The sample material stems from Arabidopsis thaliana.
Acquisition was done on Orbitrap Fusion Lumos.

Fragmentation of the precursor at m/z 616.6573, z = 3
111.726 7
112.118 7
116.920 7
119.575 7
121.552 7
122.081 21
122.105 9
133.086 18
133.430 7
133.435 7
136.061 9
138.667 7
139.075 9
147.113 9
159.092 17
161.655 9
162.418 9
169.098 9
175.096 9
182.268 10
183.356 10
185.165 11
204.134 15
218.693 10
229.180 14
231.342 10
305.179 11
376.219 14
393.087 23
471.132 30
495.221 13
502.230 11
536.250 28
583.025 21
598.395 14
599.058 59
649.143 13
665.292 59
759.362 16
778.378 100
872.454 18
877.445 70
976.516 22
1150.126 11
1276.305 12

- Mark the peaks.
  778.38 is y7; 877.45 is y8; 665.29 is y6; 536.25 is y5; 976.52 is y9; 872.45 is b8; 159.09 is imm. W; 759.36 is b7; 204.13 is y2; 376.22 is y4; 305.18 is y3; 502.23 is b4; 147.11 is y1

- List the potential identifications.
  SDIWSLGLVVLEC(+57.02)ATGK
Match confidence: very high
Other contenders: none found

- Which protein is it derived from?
  Mitogen-activated protein kinase kinase 2 (MKK2, Q9S7U9), residues 248 to 264.

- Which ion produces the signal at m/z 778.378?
  The peak at m/z 778.378 belongs to y7, i.e. the last 7 residues (LECATGK), charge 1+.

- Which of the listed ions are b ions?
  b4, b7 and b8.

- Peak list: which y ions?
  y1, y2, y3, y4, y5, y6, y7, y8 and y9.